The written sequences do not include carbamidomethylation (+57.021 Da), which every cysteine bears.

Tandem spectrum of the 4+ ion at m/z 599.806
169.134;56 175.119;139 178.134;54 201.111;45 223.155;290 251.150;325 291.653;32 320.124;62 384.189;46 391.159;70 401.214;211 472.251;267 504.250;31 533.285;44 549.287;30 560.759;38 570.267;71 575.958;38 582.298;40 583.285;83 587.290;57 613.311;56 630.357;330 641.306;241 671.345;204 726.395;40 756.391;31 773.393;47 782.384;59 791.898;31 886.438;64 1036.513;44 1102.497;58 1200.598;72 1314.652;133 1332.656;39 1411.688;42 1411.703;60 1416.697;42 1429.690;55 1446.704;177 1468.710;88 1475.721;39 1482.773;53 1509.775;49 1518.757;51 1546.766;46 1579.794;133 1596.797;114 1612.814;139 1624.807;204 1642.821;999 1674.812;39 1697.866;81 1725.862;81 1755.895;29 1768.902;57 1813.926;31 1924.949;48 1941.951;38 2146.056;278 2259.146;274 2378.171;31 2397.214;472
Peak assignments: nothing assigned
Sequences that fit: none found
Observed mass: 2395.195 Da

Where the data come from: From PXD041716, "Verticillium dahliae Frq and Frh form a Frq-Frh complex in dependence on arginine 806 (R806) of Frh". The origin of the sample is Verticillium dahliae JR2. The sample: strain: JR2; material: mycelium; medium: simulated xylem medium; time: 2 days; extract: GFP pull-down eluate. Proteolytic enzyme: trypsin. Instrument | Q Exactive HF. Multiply charged fragments may be listed at their singly charged m/z, since the data were charge-deconvoluted.